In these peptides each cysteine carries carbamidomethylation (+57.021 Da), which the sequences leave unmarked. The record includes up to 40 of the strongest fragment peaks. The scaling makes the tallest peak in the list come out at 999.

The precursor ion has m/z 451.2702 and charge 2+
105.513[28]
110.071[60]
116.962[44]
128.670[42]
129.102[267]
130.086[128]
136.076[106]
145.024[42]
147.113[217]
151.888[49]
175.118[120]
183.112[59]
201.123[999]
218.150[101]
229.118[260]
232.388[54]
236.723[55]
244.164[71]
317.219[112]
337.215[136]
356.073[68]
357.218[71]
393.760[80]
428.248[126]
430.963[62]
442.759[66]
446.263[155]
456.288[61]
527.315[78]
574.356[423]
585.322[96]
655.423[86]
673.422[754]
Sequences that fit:
- DIVKEVAK (confidence 99%)
Modifications: none | Monoisotopic mass: 900.5280 Da | Share of listed intensity explained: 80% | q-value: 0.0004 | Source protein: Proteasome subunit alpha type-3 (PSMA3, P25788) | Organism: Homo sapiens
Ions assigned:
- a2, 201.123
- y6, 673.422
- y5, 574.356
- y1-H2O, 129.102
- b2, 229.118
- y1, 147.113
- y4, 446.263
- y6²⁺, 337.215
- y1-NH3, 130.086
- y4-H2O, 428.248
- y3, 317.219
- y2, 218.150
- b5, 585.322
- y6-H2O, 655.423
- y7²⁺, 393.760
- prec-NH3²⁺, 442.759
- b4, 456.288

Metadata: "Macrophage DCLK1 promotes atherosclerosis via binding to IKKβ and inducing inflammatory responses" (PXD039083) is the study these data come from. In terms of species, the sample is from Homo sapiens. Enzymatic digestion was performed using trypsin. Fragmentation: HCD; instrument: Q Exactive Plus.